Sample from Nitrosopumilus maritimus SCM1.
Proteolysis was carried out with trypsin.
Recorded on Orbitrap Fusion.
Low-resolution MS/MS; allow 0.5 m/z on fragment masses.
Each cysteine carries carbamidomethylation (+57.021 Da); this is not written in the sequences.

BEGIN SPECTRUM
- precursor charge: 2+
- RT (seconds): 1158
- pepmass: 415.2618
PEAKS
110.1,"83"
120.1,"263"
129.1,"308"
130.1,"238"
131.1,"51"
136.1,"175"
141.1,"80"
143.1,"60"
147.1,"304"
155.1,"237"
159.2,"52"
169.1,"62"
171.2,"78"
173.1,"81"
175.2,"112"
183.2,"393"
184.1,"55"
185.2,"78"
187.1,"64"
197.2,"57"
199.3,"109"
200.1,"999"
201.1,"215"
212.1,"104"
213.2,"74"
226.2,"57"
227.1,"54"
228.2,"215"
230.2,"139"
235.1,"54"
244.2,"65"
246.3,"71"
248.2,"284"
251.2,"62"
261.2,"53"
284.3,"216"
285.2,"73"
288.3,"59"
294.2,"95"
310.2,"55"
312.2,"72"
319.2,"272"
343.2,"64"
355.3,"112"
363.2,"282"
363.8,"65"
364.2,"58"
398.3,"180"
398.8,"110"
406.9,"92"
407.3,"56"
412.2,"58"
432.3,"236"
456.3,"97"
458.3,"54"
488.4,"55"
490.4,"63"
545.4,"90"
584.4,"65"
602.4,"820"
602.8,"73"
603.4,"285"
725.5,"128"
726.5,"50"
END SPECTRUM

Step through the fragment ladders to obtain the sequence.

The uncharged mass of the precursor at m/z 415.2618 (2+) is 828.509 Da.

The y-ion series, read from the C-terminus, with a start of 19.018 (water plus a proton):
y1 147.1: +128.1 = K/Q
y2 248.2: +101.1 = T
y3 319.2: +71.0 = A
y4 432.3: +113.1 = L/I
y5 545.4: +113.1 = L/I
y6 602.4: +57.0 = G
Taking the last y ion from MH+ leaves 227.1 = perhaps A + R, or K/Q + V, or L/I + N (order unknown)

The b series is read from the N-terminus and starts from a proton (1.007):
b2 228.2: +227.2 = perhaps A + R, or K/Q + V, or L/I + N (order unknown)
b3 285.2: +57.0 = G
b4 398.3: +113.1 = L/I

The steps fix <gap 227.2>GLLAT(K/Q), where a mass stands for residues that they leave open. Each L may be isoleucine.

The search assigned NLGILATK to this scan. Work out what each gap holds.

NL weighs 227.127, for the gap of 227.2.
Calculated mass 828.507 Da; observed 828.509 Da.

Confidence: confident, 99%
Labelled peaks: 147.1 y1 +K | 248.2 y2 +T | 319.2 y3 +A | 432.3 y4 +L | 545.4 y5 +I | 602.4 y6 +G | 228.2 b2 +NL | 285.2 b3 +G | 398.3 b4 +I | 129.1 y1-H2O | 230.2 y2-H2O | 584.4 y6-H2O | 200.1 a2